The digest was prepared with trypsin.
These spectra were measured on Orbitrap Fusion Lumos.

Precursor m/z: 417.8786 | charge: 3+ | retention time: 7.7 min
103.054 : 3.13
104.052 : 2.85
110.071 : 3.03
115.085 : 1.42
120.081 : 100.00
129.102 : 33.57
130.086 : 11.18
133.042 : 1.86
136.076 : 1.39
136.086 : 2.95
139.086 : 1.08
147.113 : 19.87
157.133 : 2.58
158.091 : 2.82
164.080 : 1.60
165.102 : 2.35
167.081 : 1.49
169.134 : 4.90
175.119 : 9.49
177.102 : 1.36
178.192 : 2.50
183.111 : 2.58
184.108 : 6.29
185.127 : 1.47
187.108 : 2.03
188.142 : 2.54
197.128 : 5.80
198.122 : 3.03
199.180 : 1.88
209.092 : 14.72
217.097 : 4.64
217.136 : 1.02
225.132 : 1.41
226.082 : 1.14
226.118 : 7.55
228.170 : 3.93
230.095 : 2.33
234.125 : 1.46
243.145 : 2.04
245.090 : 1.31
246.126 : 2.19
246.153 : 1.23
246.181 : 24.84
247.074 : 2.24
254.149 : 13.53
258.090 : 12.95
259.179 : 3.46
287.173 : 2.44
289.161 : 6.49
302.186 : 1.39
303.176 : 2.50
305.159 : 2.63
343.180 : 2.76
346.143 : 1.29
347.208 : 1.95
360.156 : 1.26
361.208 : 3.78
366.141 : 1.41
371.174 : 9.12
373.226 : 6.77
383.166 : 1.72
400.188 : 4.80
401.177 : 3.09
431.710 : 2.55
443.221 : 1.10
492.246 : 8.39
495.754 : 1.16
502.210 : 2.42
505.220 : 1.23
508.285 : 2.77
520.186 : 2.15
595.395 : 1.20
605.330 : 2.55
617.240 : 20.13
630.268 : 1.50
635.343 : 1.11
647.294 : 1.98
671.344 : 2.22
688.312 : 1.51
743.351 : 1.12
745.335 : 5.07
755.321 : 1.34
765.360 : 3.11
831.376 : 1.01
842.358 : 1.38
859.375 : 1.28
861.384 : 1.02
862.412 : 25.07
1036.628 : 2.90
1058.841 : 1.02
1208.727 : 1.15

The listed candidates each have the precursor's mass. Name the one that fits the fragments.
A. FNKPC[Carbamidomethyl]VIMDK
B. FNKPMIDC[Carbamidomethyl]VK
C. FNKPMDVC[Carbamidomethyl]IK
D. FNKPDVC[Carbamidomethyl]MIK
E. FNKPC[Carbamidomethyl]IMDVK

E: FNKPC[Carbamidomethyl]IMDVK.

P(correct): 0.99
Fragment annotation: 104.05 immonium M, 120.08 immonium F, 129.10 y1-H2O, 130.09 y1-NH3, 133.04 immonium C(cam), 147.11 y1, 228.17 y2-H2O, 230.10 int(PC[Carbamidomethyl]-CO), 234.13 a2, 243.15 int(NK), 245.09 b2-NH3, 246.18 y2, 247.07 int(MD), 258.09 int(PC[Carbamidomethyl]), 346.14 int(MDV), 360.16 int(IMD), 361.21 y3, 371.17 int(PC[Carbamidomethyl]I), 431.71 y7++, 492.25 y4, 495.75 y8++, 502.21 int(PC[Carbamidomethyl]IM), 520.19 int(C[Carbamidomethyl]IMD), 605.33 y5, 617.24 int(PC[Carbamidomethyl]IMD), 630.27 b5-NH3, 647.29 b5, 743.35 b6-NH3, 765.36 y6, 862.41 y7